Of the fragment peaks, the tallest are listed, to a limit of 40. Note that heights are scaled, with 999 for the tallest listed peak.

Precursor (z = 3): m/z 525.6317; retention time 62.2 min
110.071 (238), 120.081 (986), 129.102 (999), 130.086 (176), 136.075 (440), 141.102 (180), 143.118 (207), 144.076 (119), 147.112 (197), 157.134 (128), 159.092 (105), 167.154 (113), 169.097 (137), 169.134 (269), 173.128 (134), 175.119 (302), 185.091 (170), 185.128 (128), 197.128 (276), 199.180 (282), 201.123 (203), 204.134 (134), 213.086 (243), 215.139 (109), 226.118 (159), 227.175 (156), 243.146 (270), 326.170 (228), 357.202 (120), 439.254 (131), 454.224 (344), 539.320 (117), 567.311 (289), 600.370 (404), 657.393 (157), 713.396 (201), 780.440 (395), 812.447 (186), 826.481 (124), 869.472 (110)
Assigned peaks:
147.112	y1
600.370	y5
812.447	y7
226.118	b2
454.224	b4
567.311	b5
129.102	y1-H2O
130.086	y1-NH3
539.320	a5
First choice: [Carbamidomethyl]-APLDIPVPDPVKEK (prob. 0.35)
Precursor neutral mass: 1573.873 Da

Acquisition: Sample organism: Homo sapiens. The sample: strain: RT-112; material: cultured cells; genotype: HDAC5 overexpression (lentiviral); health: urothelial carcinoma; medium: DMEM GlutaMAX with 10% fetal calf serum. Proteolytic enzyme: trypsin. These are HCD spectra acquired on Q Exactive.